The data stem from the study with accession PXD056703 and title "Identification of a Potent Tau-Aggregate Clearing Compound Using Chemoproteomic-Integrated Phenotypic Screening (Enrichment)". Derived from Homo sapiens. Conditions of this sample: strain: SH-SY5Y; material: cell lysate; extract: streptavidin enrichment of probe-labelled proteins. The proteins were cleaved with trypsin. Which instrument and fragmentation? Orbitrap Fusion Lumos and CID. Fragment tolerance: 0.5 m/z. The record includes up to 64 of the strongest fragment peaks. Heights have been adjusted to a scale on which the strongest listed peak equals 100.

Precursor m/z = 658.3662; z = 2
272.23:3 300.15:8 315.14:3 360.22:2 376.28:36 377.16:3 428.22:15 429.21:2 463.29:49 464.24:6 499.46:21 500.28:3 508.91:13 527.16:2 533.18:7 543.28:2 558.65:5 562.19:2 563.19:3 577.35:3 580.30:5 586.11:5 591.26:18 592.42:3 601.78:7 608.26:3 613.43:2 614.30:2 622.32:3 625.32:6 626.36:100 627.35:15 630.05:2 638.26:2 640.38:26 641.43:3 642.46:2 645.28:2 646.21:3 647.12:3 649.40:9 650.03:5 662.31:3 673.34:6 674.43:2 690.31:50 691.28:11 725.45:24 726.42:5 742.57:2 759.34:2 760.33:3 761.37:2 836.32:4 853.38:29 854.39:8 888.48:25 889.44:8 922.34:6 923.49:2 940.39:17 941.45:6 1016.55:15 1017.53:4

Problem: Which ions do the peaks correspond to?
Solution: 376.28 -> y1, 463.29 -> y2, 626.36 -> y3, 725.45 -> y4, 888.48 -> y5, 1016.55 -> y6, 508.91 -> y6(2+), 601.78 -> y7(2+), 300.15 -> b2, 428.22 -> b3, 591.26 -> b4, 690.31 -> b5, 853.38 -> b6, 940.39 -> b7, 673.34 -> b5-NH3, 836.32 -> b6-NH3, 922.34 -> b7-H2O, 272.23 -> a2, 662.31 -> a5, 649.40 -> prec-H2O(2+), 377.16 -> y1 isotope, 429.21 -> b3 isotope, 464.24 -> y2 isotope, 592.42 -> b4 isotope, 627.35 -> y3 isotope, 674.43 -> b5-NH3 isotope, 691.28 -> b5 isotope, 726.42 -> y4 isotope, 854.39 -> b6 isotope, 889.44 -> y5 isotope, 941.45 -> b7 isotope, 1017.53 -> y6 isotope

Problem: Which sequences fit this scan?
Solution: IWQYVYSK(tmt) 0.99

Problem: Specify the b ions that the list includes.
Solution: b2, b3, b4, b5, b6 and b7.

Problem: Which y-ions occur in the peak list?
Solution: y1, y2, y3, y4, y5, y6 and y7.

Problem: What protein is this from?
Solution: Beta-centractin (ACTR1B, P42025), residues 89 to 96; the same sequence is also encoded elsewhere (other genes: 1).

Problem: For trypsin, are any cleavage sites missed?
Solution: Missed sites: 0.